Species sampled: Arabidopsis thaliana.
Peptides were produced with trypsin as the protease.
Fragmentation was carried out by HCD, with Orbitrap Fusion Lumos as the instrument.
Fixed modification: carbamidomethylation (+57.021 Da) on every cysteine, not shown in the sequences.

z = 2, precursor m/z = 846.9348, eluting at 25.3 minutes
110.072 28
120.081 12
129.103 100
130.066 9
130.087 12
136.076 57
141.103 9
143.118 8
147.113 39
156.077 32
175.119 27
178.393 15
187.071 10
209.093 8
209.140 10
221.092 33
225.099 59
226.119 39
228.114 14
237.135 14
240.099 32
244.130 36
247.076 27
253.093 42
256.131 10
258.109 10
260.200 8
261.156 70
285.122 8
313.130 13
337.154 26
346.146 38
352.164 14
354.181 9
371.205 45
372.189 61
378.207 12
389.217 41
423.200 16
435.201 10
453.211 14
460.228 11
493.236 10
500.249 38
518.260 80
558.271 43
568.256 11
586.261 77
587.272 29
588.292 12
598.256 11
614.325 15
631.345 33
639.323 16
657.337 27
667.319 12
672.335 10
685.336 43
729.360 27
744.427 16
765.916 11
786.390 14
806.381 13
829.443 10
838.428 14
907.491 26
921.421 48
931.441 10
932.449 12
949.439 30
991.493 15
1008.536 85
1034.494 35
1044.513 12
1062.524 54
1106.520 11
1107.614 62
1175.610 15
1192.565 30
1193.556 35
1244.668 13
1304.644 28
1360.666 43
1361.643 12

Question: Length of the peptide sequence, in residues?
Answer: Length: 14 residues.

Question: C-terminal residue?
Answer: Lysine (K).

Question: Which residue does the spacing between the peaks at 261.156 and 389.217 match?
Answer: The distance between the peaks is 128.061, which fits the residue mass of glutamine (Q), 128.059.

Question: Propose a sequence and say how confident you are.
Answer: YGLN(+0.98)HVTYLIEQNK
Match probability: 95%

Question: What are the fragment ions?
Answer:
ion	m/z
y1	147.113
y2	261.156
y3	389.217
y4	518.260
y5	631.345
y6	744.427
y7	907.491
y8	1008.536
y9	1107.614
y10	1244.668
b2	221.092
b5	586.261
b6	685.336
b7	786.390
b8	949.439
b9	1062.524
b10	1175.610
b11	1304.644
y1-H2O	129.103
y1-NH3	130.087
y2-NH3	244.130
y3-H2O	371.205
y3-NH3	372.189
y4-H2O	500.249
y5-NH3	614.325
y8-NH3	991.493
b5-H2O	568.256
b6-H2O	667.319
b8-H2O	931.441
b9-H2O	1044.513
a5	558.271
a6	657.337
prec-NH3²⁺	838.428
int(HV-CO)	209.140
int(N(+0.98)H-CO)	225.099
int(HV)	237.135
int(EQ-H2O)	240.099
int(N(+0.98)H)	253.093
int(EQ)	258.109
int(N(+0.98)HV)	352.164
int(GLN(+0.98)H)	423.200
int(N(+0.98)HVT)	453.211
immonium H	110.072
immonium Y	136.076
b8-H2O+i	932.449

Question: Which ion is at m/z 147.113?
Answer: The signal at m/z 147.113 is annotated y1: the last residue (K), charge 1+.

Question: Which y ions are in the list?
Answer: y1, y2, y3, y4, y5, y6, y7, y8, y9 and y10.

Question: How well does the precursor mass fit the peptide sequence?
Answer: The calculated m/z comes out at 846.9332, for an error of +1.9 ppm.

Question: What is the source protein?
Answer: Large ribosomal subunit protein eL8z (RPL7AA, P49692), residues 129 to 142; it is shared, with other genes numbering 4.